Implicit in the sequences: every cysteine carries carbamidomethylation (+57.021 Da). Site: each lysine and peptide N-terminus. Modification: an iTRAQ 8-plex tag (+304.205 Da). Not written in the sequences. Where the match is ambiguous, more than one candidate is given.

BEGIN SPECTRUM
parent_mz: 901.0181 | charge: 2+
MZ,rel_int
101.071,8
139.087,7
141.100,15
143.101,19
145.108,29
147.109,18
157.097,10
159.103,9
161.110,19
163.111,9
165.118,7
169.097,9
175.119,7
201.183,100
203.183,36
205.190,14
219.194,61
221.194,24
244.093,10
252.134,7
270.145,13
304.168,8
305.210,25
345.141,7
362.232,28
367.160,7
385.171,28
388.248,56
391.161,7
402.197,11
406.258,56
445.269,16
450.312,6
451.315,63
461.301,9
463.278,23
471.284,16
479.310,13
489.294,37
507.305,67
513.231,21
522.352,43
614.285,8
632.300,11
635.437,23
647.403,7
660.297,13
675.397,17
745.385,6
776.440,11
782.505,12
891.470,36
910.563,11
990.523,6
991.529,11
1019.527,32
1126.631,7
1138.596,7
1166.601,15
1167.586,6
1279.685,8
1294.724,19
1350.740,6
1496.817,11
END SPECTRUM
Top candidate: TTPATDQFLAK
Chance of being right: 0.99
Mods: only the fixed ones
Chemical formula: C67[13C]14H133N19[15N]2O24
Theoretical neutral mass: 1800.0243 Da
Precursor mass error: -1.5 ppm
Source protein: Uncharacterized protein (PTTT1_LOCUS16748, A0A8J9S4M4)
Position in protein: 18-28
Observed mass: 1800.022 Da
Ion assignments: 101.071 immonium Q, 252.134 int(TPA-H2O), 270.145 int(TPA), 305.210 whole tag, 345.141 int(TDQ), 385.171 int(PATD), 391.161 int(DQF), 406.258 b1+, 451.315 y1+, 479.310 a2+, 489.294 b2-H2O+, 507.305 b2+, 513.231 int(PATDQ), 522.352 y2+, 635.437 y3+, 647.403 a4+, 660.297 int(PATDQF), 675.397 b4+, 776.440 b5+, 782.505 y4+, 891.470 b6+, 910.563 y5+, 991.529 a7+, 1019.527 b7+, 1126.631 y7+, 1138.596 a8+, 1166.601 b8+, 1279.685 b9+, 1294.724 y9+

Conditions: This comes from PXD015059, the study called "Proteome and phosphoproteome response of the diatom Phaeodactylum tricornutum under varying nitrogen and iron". organism=Phaeodactylum tricornutum. Experimental condition: material: cells. Proteolytic enzyme: trypsin. The instrument in this experiment was LTQ Orbitrap Velos.